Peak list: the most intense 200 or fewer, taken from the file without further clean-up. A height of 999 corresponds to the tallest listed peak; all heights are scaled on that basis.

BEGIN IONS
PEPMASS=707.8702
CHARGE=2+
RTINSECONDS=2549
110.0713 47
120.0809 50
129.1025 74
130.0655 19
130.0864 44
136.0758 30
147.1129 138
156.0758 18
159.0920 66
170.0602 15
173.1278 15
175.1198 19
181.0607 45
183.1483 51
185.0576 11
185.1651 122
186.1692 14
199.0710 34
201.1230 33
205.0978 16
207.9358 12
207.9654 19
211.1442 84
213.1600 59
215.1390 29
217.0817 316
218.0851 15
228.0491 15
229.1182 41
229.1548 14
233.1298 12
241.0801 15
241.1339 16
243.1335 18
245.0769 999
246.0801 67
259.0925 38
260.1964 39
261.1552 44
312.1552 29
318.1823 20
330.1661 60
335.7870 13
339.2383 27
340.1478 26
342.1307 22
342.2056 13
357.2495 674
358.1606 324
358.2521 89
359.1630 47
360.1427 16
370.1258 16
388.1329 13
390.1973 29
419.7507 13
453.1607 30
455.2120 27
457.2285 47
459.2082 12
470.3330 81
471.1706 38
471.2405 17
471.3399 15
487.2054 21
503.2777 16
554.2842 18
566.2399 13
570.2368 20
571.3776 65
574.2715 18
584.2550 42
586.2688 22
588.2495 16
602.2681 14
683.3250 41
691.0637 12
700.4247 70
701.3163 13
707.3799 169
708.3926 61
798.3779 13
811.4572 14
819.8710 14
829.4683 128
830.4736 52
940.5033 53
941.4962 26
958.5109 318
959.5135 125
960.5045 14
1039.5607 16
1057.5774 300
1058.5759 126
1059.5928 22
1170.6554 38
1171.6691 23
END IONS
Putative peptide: DEIVEEETLPLK, probability 0.99
Modified residues: none; Theoretical neutral mass: 1413.7239 Da; Mass error: +1.4 ppm; Backbone bonds with an ion: 10 of 11; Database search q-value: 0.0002; Measured neutral mass: 1413.726 Da; Order not fixed by the main ion series: D1-E2
Annotation:
147.11	y1+
260.20	y2+
357.25	y3+
470.33	y4+
571.38	y5+
700.42	y6+
829.47	y7+
958.51	y8+
1057.58	y9+
1170.66	y10+
245.08	b2+
358.16	b3+
457.23	b4+
586.27	b5+
129.10	y1-H2O+
130.09	y1-NH3+
339.24	y3-H2O+
342.21	y6-NH3++
811.46	y7-H2O+
940.50	y8-H2O+
471.24	y8-NH3++
1039.56	y9-H2O+
340.15	b3-H2O+
217.08	a2+
330.17	a3+
183.15	internal-LP-CO
185.17	internal-IV-CO
201.12	internal-VE-CO
211.14	internal-LP
213.16	internal-IV
215.14	internal-TL
229.12	internal-VE
241.08	internal-EE-H2O
243.13	internal-EI
259.09	internal-EE
342.13	internal-EET-H2O
360.14	internal-EET
370.13	internal-EEE-H2O
388.13	internal-EEE
487.21	internal-VEEE
186.17	internal-IV-CO isotope
218.09	a2+ isotope
246.08	b2+ isotope
358.25	y3+ isotope
359.16	b3+ isotope
471.34	y4+ isotope
830.47	y7+ isotope
959.51	y8+ isotope
1058.58	y9+ isotope
1171.67	y10+ isotope

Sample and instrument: Digestion enzyme: trypsin. Fragment spectra were generated by HCD and measured on Q Exactive.